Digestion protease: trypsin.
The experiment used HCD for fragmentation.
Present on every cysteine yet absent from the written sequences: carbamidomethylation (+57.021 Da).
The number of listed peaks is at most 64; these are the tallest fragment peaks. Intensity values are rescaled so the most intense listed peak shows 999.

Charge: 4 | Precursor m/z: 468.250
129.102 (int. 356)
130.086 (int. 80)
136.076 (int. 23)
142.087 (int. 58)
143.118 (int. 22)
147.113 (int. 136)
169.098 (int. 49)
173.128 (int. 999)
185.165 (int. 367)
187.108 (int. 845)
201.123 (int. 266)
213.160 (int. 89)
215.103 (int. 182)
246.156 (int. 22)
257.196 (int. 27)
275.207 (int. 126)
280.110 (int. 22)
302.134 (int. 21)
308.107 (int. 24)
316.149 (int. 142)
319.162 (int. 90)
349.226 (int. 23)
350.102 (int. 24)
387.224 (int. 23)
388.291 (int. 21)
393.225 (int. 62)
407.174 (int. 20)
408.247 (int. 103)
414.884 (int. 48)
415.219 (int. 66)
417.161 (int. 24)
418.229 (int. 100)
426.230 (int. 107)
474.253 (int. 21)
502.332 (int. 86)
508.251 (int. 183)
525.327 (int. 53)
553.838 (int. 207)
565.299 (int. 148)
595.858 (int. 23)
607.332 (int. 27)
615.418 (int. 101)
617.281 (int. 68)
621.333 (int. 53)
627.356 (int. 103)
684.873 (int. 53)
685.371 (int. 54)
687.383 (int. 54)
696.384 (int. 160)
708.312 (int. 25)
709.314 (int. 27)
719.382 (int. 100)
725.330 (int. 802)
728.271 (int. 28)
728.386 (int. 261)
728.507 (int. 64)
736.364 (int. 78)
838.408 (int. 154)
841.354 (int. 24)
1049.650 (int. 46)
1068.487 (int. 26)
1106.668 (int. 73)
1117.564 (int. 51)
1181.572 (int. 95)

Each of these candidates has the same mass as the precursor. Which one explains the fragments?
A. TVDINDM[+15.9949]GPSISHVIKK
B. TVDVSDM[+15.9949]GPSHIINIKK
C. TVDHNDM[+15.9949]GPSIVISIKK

B. Count of matched b and y ions: 5 for A, 17 for B and 5 for C.

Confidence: 99%
Matched peaks: 129.102 [y1-H2O], 130.086 [y1-NH3], 147.113 [y1], 173.128 [a2], 201.123 [b2], 257.196 [y2-H2O], 275.207 [y2], 302.134 [DVS internal], 316.149 [b3], 350.102 [SDM[+15.9949] internal], 387.224 [a4], 388.291 [y3], 415.219 [b4], 417.161 [DVSD internal], 502.332 [y4], 525.327 [y9++], 553.838 [y10++], 615.418 [y5], 617.281 [b6], 627.356 [y11++], 684.873 [y12++], 685.371 [y12++ 13C], 696.384 [y13-CH4SO++], 719.382 [y13-H2O++], 728.386 [y13++], 728.507 [y6], 1049.650 [y9], 1106.668 [y10]